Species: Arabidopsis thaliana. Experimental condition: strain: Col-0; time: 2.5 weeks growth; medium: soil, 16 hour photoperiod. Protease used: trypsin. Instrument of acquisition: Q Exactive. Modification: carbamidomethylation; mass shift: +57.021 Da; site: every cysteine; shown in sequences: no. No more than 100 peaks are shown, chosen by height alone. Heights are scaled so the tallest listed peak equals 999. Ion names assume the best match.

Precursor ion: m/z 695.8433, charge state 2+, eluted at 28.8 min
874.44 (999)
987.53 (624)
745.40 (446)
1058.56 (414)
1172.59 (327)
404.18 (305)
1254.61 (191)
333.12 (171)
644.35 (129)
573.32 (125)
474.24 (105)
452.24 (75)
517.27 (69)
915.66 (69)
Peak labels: 474.24 y4, 573.32 y5 +V, 644.35 y6 +A, 745.40 y7 +T, 874.44 y8 +E, 987.53 y9 +I, 1058.56 y10 +A, 1172.59 y11 +N, 333.12 b3 +M(ox)AN
Plausible peptides:
* M(ox)ANAIETAVNQGR - 99%
Molecular formula: C55H95N19O21S | Monoisotopic mass: 1389.6671 Da | Precursor mass error: +3.6 ppm | Explained intensity: 82% | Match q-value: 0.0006 | Precursor neutral mass: 1389.672 Da | Order not fixed by the main ion series: M1-A2, N10-R13